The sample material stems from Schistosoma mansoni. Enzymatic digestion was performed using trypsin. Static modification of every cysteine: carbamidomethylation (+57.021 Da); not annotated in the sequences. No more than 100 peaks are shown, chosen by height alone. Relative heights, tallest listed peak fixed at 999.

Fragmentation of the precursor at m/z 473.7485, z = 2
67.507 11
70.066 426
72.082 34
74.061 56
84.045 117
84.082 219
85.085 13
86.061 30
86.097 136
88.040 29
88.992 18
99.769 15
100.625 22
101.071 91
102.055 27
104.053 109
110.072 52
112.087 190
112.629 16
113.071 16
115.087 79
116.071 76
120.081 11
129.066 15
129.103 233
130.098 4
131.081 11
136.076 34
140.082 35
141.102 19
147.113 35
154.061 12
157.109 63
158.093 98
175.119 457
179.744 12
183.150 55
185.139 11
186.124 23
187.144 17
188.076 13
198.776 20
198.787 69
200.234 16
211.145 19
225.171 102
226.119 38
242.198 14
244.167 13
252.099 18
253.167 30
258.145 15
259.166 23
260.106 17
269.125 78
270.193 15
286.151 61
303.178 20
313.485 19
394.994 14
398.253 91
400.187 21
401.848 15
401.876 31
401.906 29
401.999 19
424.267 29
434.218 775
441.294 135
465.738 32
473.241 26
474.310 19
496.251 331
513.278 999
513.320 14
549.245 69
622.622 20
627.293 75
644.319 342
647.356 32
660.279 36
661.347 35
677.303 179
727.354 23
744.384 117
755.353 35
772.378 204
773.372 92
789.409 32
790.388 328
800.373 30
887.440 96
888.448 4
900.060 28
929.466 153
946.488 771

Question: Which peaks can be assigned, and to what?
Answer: 84.045 -> Q-17 immonium; 86.097 -> L/I immonium; 88.040 -> D immonium; 101.071 -> Q immonium; 104.053 -> M immonium; 112.087 -> R-17 immonium; 157.109 -> y1-18; 158.093 -> y1-17; 175.119 -> y1; 242.198 -> a2; 253.167 -> b2-17; 260.106 -> int MQ; 270.193 -> b2; 286.151 -> y2-17; 303.178 -> y2; 398.253 -> b3; 434.218 -> y3; 496.251 -> b4-17; 513.278 -> b4; 549.245 -> y4; 627.293 -> b5-17; 644.319 -> b5; 660.279 -> y5-17; 677.303 -> y5; 744.384 -> a6; 755.353 -> b6-17; 772.378 -> b6; 790.388 -> y6; 946.488 -> p

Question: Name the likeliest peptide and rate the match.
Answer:
#1 RLQDMQR - 0.99

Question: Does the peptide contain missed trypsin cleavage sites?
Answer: It contains 1, located after R1.

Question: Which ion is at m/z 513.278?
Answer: m/z 513.278 is b4: the first 4 residues (RLQD), charge 1+.

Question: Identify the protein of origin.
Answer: Putative merlin/moesin/ezrin/radixin (G4VND1), residues 335 to 341.